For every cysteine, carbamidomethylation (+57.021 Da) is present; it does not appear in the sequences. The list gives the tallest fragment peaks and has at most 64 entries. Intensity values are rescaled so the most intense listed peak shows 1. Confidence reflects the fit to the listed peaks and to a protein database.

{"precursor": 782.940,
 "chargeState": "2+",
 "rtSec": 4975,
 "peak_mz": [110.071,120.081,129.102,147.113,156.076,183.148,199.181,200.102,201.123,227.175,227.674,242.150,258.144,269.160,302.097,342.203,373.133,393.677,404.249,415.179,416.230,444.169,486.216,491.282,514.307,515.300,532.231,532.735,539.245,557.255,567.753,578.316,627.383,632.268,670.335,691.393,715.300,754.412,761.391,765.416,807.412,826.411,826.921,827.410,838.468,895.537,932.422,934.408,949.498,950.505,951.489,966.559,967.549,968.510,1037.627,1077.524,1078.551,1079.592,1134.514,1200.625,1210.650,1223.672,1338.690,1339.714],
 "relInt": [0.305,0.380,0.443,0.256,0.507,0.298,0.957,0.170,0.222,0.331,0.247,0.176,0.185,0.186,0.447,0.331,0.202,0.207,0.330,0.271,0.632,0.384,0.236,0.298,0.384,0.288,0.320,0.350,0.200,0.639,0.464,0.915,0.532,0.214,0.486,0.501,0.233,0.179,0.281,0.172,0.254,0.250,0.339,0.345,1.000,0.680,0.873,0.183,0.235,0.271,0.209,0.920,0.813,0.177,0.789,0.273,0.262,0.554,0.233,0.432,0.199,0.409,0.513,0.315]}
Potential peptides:
- LLDGEAALPAVVFLH	99%
Modified residues: none; Explained intensity: 38%; Backbone bonds with an ion: 9 of 14; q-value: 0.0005; Protein match: sn-1-specific diacylglycerol lipase ABHD11 (ABHD11, Q8NFV4); Location: 50-64; Species: Homo sapiens; Precursor neutral mass: 1563.865 Da; Termini: one end was not made by the enzyme
What each peak is:
110.071 immonium H
120.081 immonium F
156.076 y1
199.181 a2
227.175 b2
269.160 y2
302.097 internal DGE
342.203 b3
373.133 internal DGEA
415.179 internal LDGE
416.230 y3
515.300 y4
627.383 internal PAVVFL
670.335 b7
765.416 b8-H2O
895.537 y8
966.559 y9
1037.627 y10
1223.672 y12
1338.690 y13

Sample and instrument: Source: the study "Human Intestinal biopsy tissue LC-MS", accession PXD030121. organism=Homo sapiens. Digestion was done with trypsin. The mass spectrometer used was Orbitrap Exploris 480, with HCD as the fragmentation method.